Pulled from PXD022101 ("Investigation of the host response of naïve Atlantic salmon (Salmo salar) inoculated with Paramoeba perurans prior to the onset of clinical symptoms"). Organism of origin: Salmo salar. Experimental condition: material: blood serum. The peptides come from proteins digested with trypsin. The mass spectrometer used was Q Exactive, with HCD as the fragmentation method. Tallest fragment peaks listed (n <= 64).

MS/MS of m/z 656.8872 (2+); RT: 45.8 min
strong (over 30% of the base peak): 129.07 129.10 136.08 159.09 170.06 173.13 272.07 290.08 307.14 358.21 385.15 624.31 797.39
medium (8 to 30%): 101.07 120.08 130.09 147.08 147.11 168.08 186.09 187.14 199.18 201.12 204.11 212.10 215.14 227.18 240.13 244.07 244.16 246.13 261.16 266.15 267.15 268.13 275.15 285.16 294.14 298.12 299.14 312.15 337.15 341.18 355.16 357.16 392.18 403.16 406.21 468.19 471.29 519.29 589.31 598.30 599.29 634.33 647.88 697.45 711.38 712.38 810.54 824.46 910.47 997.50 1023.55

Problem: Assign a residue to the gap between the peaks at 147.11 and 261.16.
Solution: For a gap of 114.05, the match is asparagine (N), with residue mass 114.04.

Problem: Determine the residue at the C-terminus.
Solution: Lysine, symbol K.

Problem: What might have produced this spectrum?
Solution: QGVSMLILLPNK
Chance of being right: 0.99

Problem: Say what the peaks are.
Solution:
y3+: 358.21
y1-H2O+: 129.10
y1+: 147.11
b3+: 285.16
b2+: 186.09
y4+: 471.29
b8-H2O+: 824.46
y2+: 261.16
b2-H2O+: 168.08
b3-NH3+: 268.13
a1+: 101.07
y6+: 697.45
b4-NH3+: 355.16
prec-H2O++: 647.88
b3-H2O+: 267.15
y3-NH3+: 341.18
y7+: 810.54
b7-NH3+: 712.38
b7-H2O+: 711.38
b6-NH3+: 599.29
y1-NH3+: 130.09
b6-H2O+: 598.30
Further peaks fit a co-eluting peptide: EC(cam)LLYDLVC(cam)K, charge 2, m/z 656.81; its peaks: b2+ 290.08, y2+ 307.14, b3+ 403.16, y3+ 406.21, y4+ 519.29, y6+ 797.39, y7+ 910.47, y8+ 1023.55